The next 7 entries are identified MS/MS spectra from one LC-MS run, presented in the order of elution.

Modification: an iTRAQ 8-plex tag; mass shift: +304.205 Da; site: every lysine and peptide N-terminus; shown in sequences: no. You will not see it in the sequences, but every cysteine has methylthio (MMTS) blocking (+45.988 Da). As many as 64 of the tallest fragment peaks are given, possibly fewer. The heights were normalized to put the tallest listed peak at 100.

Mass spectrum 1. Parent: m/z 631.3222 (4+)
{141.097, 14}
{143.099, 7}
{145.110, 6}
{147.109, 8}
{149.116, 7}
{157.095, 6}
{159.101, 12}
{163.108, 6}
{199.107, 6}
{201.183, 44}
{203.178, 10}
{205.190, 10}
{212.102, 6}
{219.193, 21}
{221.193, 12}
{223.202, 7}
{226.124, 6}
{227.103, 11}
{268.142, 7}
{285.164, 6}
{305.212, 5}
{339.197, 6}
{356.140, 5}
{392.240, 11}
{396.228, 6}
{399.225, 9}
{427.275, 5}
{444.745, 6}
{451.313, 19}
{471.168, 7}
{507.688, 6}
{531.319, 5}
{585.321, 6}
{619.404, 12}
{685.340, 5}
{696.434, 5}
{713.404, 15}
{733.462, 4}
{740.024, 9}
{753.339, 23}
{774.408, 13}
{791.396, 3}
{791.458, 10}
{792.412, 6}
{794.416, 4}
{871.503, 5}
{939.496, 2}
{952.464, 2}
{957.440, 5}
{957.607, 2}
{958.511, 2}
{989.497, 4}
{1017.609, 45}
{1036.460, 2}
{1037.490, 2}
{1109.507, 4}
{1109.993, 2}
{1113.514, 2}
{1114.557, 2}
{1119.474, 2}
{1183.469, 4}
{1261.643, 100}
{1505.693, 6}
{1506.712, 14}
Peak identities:
- 305.212: intact tag
- 339.197: b3++
- 392.240: b1
- 444.745: b5++
- 451.313: y1
- 471.168: int. PEED
- 531.319: b2-NH3
- 619.404: y3
- 733.462: y4
- 753.339: b10++
- 774.408: b4-NH3
- 1017.609: y6
- 1261.643: parent++
- 1505.693: b10
Ranking:
  SRENPEEDEDQRNPAK (confidence 0.90)
Modifications: only the fixed ones; Explained intensity: 42%; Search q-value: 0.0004; Protein match: Sterol O-acyltransferase 1 (SOAT1, P35610)

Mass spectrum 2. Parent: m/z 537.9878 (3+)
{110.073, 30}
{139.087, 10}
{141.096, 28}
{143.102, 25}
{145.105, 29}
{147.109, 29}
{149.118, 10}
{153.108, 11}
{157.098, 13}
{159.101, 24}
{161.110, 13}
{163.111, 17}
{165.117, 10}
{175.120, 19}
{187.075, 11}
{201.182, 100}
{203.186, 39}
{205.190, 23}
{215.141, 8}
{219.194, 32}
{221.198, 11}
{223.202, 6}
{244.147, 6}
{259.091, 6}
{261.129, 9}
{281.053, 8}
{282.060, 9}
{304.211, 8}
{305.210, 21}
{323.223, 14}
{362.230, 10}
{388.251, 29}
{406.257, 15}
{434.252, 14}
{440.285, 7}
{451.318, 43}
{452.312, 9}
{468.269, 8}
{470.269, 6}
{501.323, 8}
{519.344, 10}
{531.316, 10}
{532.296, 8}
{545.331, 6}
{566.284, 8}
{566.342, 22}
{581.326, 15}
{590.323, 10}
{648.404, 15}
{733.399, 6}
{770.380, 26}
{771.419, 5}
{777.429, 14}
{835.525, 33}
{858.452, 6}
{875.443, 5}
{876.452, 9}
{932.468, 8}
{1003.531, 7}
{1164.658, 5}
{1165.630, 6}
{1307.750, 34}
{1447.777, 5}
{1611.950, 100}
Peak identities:
- 305.210: intact tag
- 406.257: b1
- 451.318: y1
- 519.344: b2
- 566.342: y2
- 581.326: b7++
- 777.429: b4
- 835.525: y4
- 1611.950: parent
Ranking:
  TIEELRDK (confidence 0.90)
Modifications: only the fixed ones; Explained intensity: 25%; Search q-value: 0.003

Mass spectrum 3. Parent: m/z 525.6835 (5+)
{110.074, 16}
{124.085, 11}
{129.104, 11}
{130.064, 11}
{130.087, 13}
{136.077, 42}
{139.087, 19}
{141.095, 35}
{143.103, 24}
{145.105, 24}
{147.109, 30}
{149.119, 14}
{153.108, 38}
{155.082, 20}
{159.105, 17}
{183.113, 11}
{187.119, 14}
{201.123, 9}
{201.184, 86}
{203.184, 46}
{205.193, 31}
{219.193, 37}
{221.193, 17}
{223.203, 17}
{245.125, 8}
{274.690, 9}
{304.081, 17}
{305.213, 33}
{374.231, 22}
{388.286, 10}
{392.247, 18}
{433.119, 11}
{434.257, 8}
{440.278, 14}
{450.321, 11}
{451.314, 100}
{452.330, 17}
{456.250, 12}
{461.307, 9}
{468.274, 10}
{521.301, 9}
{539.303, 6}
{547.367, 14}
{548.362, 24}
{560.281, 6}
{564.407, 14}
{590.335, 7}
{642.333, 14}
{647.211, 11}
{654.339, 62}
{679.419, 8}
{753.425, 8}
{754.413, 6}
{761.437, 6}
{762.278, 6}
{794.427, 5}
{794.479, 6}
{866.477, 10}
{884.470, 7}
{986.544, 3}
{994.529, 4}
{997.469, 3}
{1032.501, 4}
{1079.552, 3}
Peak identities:
- 305.213: intact tag
- 392.247: b1
- 433.119: int. PGCE
- 451.314: y1
- 521.301: b2-H2O
- 539.303: b2
- 547.367: y2-NH3
- 564.407: y2
- 647.211: int. PGCEVD
- 654.339: b3
- 679.419: y3
- 761.437: int. DVNK
Ranking:
  SFDVNKPGCEVDDLK (confidence 0.90)
Modifications: only the fixed ones; Explained intensity: 25%; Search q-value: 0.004

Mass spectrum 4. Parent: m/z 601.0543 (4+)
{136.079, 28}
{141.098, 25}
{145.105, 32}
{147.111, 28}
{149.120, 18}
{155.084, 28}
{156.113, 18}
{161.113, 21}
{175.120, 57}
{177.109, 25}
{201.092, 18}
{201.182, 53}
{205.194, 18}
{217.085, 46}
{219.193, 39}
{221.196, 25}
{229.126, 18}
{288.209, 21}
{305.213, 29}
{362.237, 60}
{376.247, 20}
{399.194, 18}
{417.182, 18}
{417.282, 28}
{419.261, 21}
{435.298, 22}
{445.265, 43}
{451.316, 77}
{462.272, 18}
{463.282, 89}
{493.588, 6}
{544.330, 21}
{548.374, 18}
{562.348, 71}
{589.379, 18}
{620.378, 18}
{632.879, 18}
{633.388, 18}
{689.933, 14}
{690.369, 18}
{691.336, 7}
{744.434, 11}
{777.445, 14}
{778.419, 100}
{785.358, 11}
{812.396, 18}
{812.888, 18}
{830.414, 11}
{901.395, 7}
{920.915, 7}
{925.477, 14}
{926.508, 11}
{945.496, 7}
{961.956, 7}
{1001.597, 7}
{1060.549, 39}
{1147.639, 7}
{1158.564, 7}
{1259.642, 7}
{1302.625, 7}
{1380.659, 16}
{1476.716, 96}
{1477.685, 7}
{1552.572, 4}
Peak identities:
- 175.120: y1
- 288.209: y2
- 305.213: intact tag
- 362.237: b1
- 445.265: b2-H2O
- 463.282: b2
- 544.330: b3-H2O
- 562.348: b3
- 778.419: b5
- 812.396: y14++
- 925.477: b6
- 1060.549: y9
- 1158.564: y10-NH3
- 1476.716: y13
Ranking:
  GTVTDFPGFDERADAETLR (confidence 0.90)
Modifications: only the fixed ones; Explained intensity: 41%; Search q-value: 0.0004; Protein match: Annexin A5 (ANXA5, P08758)

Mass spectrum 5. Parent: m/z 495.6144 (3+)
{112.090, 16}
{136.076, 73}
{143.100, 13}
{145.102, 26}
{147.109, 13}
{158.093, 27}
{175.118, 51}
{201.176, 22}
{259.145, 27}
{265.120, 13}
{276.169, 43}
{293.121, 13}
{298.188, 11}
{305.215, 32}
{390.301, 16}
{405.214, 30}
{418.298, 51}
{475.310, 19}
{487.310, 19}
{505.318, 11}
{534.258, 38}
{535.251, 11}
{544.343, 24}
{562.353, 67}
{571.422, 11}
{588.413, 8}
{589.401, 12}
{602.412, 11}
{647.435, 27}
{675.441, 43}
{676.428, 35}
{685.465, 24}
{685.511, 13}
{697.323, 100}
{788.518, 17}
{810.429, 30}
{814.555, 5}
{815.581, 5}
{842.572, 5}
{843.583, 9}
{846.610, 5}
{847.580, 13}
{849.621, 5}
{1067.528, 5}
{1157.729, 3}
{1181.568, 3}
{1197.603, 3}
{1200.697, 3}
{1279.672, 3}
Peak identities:
- 136.076: Imm-Y
- 158.093: y1-NH3
- 175.118: y1
- 259.145: y2-NH3
- 276.169: y2
- 305.215: intact tag
- 390.301: a1
- 405.214: y3
- 418.298: b1
- 487.310: b2-H2O
- 534.258: y4
- 544.343: b3-H2O
- 562.353: b3
- 675.441: b4
- 697.323: y5
- 788.518: b5
- 1067.528: y9
Ranking:
  ISGLIYEETR (confidence 0.99)
Modifications: only the fixed ones; Explained intensity: 62%; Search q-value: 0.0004; Protein match: Histone H4 (H4C1, P62805)

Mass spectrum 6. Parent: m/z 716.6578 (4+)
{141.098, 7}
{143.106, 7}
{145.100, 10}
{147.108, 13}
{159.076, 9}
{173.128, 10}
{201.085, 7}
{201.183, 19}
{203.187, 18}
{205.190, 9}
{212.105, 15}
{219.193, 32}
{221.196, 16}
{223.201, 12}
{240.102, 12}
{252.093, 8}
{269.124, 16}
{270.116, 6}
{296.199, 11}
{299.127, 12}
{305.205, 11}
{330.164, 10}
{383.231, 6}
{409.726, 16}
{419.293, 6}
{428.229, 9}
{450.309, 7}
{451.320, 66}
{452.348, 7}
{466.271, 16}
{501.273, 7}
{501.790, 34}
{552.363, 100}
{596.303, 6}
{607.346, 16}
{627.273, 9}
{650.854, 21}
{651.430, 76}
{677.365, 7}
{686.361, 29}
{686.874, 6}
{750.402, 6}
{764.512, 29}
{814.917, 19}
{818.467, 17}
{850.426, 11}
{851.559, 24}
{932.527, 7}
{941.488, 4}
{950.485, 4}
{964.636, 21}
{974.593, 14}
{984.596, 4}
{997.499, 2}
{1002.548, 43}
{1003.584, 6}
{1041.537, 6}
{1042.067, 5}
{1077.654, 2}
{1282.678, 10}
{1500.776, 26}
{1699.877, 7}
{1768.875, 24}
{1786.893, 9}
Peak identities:
- 159.076: int. SA
- 201.085: int. AE
- 212.105: int. PN
- 409.726: b4++
- 451.320: y1
- 466.271: b5++
- 501.790: b6++
- 552.363: y2
- 627.273: int. PNSAEQ
- 650.854: b9++
- 651.430: y3
- 677.365: b10-H2O++
- 686.361: b10++
- 764.512: y4
- 814.917: b12++
- 850.426: b13++
- 851.559: y5
- 941.488: b15-H2O++
- 950.485: b15++
- 964.636: y6
- 1002.548: b6
- 1041.537: b17-H2O++
- 1282.678: b9-H2O
- 1500.776: b11
- 1699.877: b13
- 1768.875: b14-H2O
- 1786.893: b14
Ranking:
  RNQDLAPNSAEQASILSLVTK (confidence 0.99)
Modifications: only the fixed ones; Explained intensity: 63%; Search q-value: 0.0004; Protein match: Interleukin enhancer-binding factor 2 (ILF2, Q12905)

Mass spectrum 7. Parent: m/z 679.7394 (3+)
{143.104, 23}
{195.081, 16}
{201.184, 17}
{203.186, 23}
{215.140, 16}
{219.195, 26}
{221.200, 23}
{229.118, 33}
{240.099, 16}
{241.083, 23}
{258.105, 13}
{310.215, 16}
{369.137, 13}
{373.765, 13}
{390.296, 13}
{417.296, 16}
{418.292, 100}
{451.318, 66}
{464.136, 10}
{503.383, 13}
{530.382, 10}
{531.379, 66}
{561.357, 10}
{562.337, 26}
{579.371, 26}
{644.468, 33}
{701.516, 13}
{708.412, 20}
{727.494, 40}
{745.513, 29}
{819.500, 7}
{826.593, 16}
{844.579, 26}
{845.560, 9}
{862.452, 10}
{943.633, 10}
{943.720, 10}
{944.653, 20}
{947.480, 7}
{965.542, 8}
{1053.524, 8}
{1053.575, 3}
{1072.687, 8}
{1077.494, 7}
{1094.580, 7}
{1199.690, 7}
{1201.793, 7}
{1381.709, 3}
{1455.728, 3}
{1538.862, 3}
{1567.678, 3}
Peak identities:
- 215.140: int. IT
- 229.118: int. VE
- 240.099: int. EQ-H2O
- 258.105: int. EQ
- 390.296: a1
- 418.292: b1
- 451.318: y1
- 503.383: a2
- 531.379: b2
- 579.371: y2
- 644.468: b3
- 708.412: y3
- 727.494: b4-H2O
- 745.513: b4
- 844.579: b5
- 943.633: b6
- 1072.687: b7
- 1094.580: y6
Ranking:
  IIITVVEEQEQK (confidence 0.99)
Modifications: only the fixed ones; Explained intensity: 57%; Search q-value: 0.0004; Protein match: Plectin (PLEC, Q15149)

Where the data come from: The sample was sourced from Homo sapiens. The study examines how the proteome of the human lung adenocarcinoma cell line Calu-3 changes on SARS-CoV-2 infection. Infection was done with and without calpeptin, a cysteine protease inhibitor that acts on the viral protease Mpro and on host cathepsin L and calpain. Each sample was fractionated, apparently by cation exchange, and the fractions were analysed by LC-MS/MS. Cell lysate proteins digested and fractionated (apparently cation exchange, CEX fractions); 85 min LC gradient on a TripleTOF 5600. Experimental condition: strain: Calu-3; material: cells. The protease used was trypsin. Tandem mass spectra were obtained on TripleTOF 5600.